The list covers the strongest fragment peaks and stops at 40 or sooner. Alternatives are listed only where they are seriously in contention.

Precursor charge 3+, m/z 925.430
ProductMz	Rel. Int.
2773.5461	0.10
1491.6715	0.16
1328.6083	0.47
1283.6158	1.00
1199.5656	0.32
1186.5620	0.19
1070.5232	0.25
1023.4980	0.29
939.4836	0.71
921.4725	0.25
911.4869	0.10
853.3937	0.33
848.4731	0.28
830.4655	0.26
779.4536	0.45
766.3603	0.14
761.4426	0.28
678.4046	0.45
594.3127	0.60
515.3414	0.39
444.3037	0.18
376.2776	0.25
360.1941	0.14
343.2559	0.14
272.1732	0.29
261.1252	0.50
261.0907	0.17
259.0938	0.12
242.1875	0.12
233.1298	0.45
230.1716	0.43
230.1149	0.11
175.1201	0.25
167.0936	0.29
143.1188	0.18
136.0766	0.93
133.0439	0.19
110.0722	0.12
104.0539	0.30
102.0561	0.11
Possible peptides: {"[+229.1629]-LTAYTC[+57.0215]MEEYPYVASGDAGH[+57.0215]PR": 0.70, "something else": 0.30}
Annotated peaks:
  102.0561 imm E
  104.0539 imm M
  110.0722 imm H
  133.0439 imm C(cam)
  136.0766 imm Y
  175.1201 y1
  230.1716 whole tag
  233.1298 int(YP-CO)
  259.0938 int(EE)
  261.0907 int(ME)
  261.1252 int(YP)
  272.1732 y2
  343.2559 b1
  360.1941 int(PYV)
  444.3037 b2
  515.3414 b3
  594.3127 y5
  678.4046 b4
  761.4426 b5-H2O
  766.3603 y7
  779.4536 b5
  853.3937 y8
  911.4869 a6
  921.4725 b6-H2O
  939.4836 b6
  1023.4980 y10
  1070.5232 b7
  1186.5620 y11
  1199.5656 b8
  1283.6158 y12
  1328.6083 b9
  1491.6715 b10

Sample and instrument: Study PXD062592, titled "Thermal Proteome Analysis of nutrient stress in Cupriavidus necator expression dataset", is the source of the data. Sample from Cupriavidus necator H16. The sample: strain: H16; material: cells. Proteins were proteolysed with trypsin. Tandem mass spectra were obtained on Q Exactive. Where isotope peaks gave a fragment's charge, it was converted to its singly charged m/z.